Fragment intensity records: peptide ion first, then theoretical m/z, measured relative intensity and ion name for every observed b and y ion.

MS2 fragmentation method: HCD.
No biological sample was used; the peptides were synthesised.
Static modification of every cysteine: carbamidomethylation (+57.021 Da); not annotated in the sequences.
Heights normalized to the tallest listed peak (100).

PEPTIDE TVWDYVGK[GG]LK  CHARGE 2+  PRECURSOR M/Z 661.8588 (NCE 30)
1. ion at 147.113, 9 y1+
2. ion at 201.123, 43 b2+
3. ion at 260.197, 9 y2+
4. ion at 387.203, 5 b3+
5. ion at 502.230, 10 b4+
6. ion at 502.335, 7 y3+
7. ion at 559.356, 54 y4+
8. ion at 561.801, 25 y8++
9. ion at 658.425, 30 y5+
10. ion at 665.293, 5 b5+
11. ion at 821.488, 51 y6+
12. ion at 936.515, 58 y7+
13. ion at 1122.594, 100 y8+

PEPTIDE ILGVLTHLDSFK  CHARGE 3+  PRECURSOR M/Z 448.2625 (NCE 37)
1. ion at 147.113, 86 y1+
2. ion at 227.175, 34 b2+
3. ion at 284.197, 9 b3+
4. ion at 294.181, 36 y2+
5. ion at 373.695, 65 y6++
6. ion at 381.213, 69 y3+
7. ion at 424.219, 44 y7++
8. ion at 480.761, 23 y8++
9. ion at 496.240, 75 y4+
10. ion at 530.295, 6 y9++
11. ion at 558.806, 11 y10++
12. ion at 609.324, 100 y5+
13. ion at 615.348, 2 y11++
14. ion at 734.456, 2 b7+
15. ion at 746.383, 86 y6+
16. ion at 847.431, 86 y7+
17. ion at 960.515, 50 y8+
18. ion at 1059.583, 2 y9+
19. ion at 1116.605, 6 y10+

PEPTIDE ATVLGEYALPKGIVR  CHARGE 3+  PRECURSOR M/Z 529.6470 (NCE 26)
1. ion at 173.092, 10 b2+
2. ion at 272.160, 7 b3+
3. ion at 335.224, 2 y6++
4. ion at 385.245, 4 b4+
5. ion at 508.816, 6 y9++
6. ion at 573.338, 6 y10++
7. ion at 601.848, 100 y11++
8. ion at 658.390, 77 y12++
9. ion at 669.441, 19 y6+
10. ion at 707.924, 44 y13++
11. ion at 758.448, 3 y14++
12. ion at 782.525, 5 y7+
13. ion at 853.562, 4 y8+
14. ion at 1016.625, 1 y9+

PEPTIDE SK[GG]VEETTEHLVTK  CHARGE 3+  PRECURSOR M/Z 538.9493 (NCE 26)
1. ion at 147.113, 8 y1+
2. ion at 248.160, 9 y2+
3. ion at 299.190, 7 y5++
4. ion at 330.177, 19 b2+
5. ion at 347.229, 5 y3+
6. ion at 414.235, 6 y7++
7. ion at 429.246, 11 b3+
8. ion at 460.313, 6 y4+
9. ion at 464.759, 12 y8++
10. ion at 529.280, 12 y9++
11. ion at 558.288, 4 b4+
12. ion at 578.267, 6 b9++
13. ion at 593.801, 23 y10++
14. ion at 597.372, 11 y5+
15. ion at 634.810, 8 b10++
16. ion at 643.335, 100 y11++
17. ion at 684.344, 11 b11++
18. ion at 687.331, 6 b5+
19. ion at 726.414, 11 y6+
20. ion at 734.868, 8 b12++
21. ion at 764.404, 3 y12++
22. ion at 827.462, 9 y7+
23. ion at 928.510, 7 y8+
24. ion at 1018.469, 3 b8+
25. ion at 1057.552, 7 y9+